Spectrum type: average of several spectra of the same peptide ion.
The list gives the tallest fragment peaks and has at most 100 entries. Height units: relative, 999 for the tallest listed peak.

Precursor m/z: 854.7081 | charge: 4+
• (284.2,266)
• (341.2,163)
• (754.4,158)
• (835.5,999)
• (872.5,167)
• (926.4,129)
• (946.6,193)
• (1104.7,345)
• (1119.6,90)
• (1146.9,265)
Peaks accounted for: 835.5 y9 | 1104.7 y12 +GLV | 1146.9 y23 2+ | 926.4 b18-NH3 2+ or b18-H2O 2+
Matches:
* TLTSLSSVTAYGFDLVRGTQTLGLVTSAGFPAGK, probability 60%

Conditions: Organism(s): Zea mays. Fragmentation type: HCD. Low-resolution MS/MS; allow 0.5 m/z on fragment masses.